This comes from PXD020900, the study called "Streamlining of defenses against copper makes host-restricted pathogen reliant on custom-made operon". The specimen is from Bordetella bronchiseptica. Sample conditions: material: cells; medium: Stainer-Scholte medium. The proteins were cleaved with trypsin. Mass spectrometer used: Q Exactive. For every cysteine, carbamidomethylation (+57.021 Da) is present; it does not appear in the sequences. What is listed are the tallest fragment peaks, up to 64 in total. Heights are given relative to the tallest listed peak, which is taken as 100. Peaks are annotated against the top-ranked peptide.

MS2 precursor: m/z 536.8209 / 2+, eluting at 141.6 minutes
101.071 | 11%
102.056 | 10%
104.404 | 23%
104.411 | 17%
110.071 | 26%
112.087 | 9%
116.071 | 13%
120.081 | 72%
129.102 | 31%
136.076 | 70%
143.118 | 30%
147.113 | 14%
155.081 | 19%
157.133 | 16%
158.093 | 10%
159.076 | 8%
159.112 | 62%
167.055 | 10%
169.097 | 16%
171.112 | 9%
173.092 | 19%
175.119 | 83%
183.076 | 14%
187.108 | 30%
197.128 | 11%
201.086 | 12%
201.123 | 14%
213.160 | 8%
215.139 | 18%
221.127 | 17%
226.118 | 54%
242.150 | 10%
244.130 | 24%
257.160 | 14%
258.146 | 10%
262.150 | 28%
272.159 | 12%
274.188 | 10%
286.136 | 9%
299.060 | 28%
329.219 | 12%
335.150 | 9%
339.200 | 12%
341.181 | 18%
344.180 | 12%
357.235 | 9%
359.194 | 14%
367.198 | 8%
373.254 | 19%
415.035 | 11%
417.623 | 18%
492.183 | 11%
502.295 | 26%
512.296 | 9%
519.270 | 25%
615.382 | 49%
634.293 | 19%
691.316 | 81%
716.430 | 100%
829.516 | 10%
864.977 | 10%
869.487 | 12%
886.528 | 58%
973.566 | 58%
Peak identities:
imm E	102.056
imm R-NH3	112.087
int. GL-CO	143.118
y1-NH3	158.093
a2	159.112
b2-H2O	169.097
int. GL	171.112
y1	175.119
b2	187.108
int. LT-H2O	197.128
int. LT	215.139
b3-H2O	226.118
b3	244.130
y2-NH3	257.160
int. SGL	258.146
int. GLT	272.159
y2	274.188
b4-H2O	339.200
int. TLE	344.180
int. SGLT	359.194
y3	373.254
y4	502.295
y5	615.382
y6	716.430
y7	829.516
y8	886.528
y9	973.566
Assignment: VSGLTLEVVR, 99%
Mods: none; Elemental formula: C47H85N13O15; Share of listed intensity explained: 51%; Cleavages seen: 9 of 9; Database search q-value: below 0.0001; Precursor neutral mass: 1071.627 Da; Order taken from the database: none